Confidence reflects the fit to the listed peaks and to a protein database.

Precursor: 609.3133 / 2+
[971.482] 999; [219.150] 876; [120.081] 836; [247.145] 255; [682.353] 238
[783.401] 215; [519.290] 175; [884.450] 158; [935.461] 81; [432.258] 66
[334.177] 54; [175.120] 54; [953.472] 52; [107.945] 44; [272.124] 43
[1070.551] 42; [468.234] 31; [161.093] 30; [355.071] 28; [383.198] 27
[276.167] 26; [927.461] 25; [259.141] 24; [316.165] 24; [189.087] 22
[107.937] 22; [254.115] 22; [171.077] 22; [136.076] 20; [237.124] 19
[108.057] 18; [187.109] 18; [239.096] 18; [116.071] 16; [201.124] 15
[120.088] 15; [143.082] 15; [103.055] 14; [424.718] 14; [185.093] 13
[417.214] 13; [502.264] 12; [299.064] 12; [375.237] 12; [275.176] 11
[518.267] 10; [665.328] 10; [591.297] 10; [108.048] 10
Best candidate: FVSTTYSGVTR (confident)
Modifications: none
Formula: C54H84N14O18
Theoretical neutral mass: 1216.6088 Da
Error: +2.7 ppm
Matched intensity: 90%
Bond coverage: 10 of 10
Protein: Keratin, type II cytoskeletal 1 (KRT1, P04264)
Location: 634-644
Protein's organism: Homo sapiens
Measured neutral mass: 1216.612 Da
Order not fixed by the main ion series: none
Annotated peaks: 120.081: F immonium | 136.076: Y immonium | 161.093: internal ST-CO | 171.077: internal ST-H2O | 175.120: y1 | 187.109: internal VS | 189.087: internal ST | 201.124: internal VT | 219.150: a2 | 247.145: b2 | 259.141: y2-NH3 | 276.167: y2 | 316.165: b3-H2O | 334.177: b3 | 375.237: y3 | 383.198: y7-H2O++ | 417.214: b4-H2O | 432.258: y4 | 502.264: y5-NH3 | 518.267: b5-H2O | 519.290: y5 | 665.328: y6-NH3 | 682.353: y6 | 783.401: y7 | 884.450: y8 | 953.472: y9-H2O | 971.482: y9 | 1070.551: y10

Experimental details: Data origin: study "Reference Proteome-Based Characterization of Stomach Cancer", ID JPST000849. The sample was prepared from Homo sapiens. Quantitative proteomic characterization of stomach (gastric) cancer cell lines using a SILAC-labelled reference proteome as an internal standard. Several gastric cancer cell lines (SNU-1, SNU-5, SNU-16, MKN-45, MKN-74) were analysed with replicates and peptide fractionation. Recorded for this sample: strain: MKN-74; material: cells; health: stomach cancer; fraction: fraction 7. The protease used was trypsin. Measured on Q Exactive (HCD).